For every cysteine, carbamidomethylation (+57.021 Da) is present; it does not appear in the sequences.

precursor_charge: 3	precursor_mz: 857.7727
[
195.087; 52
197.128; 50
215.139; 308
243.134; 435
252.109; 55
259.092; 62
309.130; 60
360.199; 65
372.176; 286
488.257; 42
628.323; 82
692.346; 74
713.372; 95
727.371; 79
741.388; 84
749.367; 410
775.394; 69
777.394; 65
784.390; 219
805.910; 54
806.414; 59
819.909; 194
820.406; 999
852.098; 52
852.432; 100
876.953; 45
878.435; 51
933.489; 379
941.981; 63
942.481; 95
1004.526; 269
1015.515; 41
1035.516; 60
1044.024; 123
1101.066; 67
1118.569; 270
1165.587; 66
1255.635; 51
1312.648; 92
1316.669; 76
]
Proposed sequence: LEELGFKEEALGHNAIAGGFQGQR
ID confidence: near certain
Other contenders: none
PTMs: none | Formula: C113H175N33O36 | Intensity explained: 89% | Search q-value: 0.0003 | Observed mass: 2570.296 Da | Order taken from the database: L1-E2, K7-A10, G19-F20, G22-R24
Peaks accounted for: y8 at 820.406, b2 at 243.134, y7 at 749.367, y9 at 933.489, a2 at 215.139, b3 at 372.176, y11 at 1118.569, y10 at 1004.526, b14^2+ at 784.390, b15^2+ at 819.909, y20^2+ at 1044.024, p-NH3^3+ isotope at 852.432, y14^2+ at 713.372, y18^2+ isotope at 942.481, y13 at 1312.648, y12^2+ at 628.323, b13^2+ at 727.371, b12 at 1316.669, y6 at 692.346, y3 at 360.199, y18^2+ at 941.981, internal-EE at 259.092, internal-GHN at 309.130, y20-NH3^2+ at 1035.516, internal-HN at 252.109, p-NH3^3+ at 852.098, internal-GH at 195.087, y12 at 1255.635, y4 at 488.257, y19^2+ at 1015.515

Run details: Digestion of the proteins employed trypsin. How were the spectra acquired? On Q Exactive, using HCD.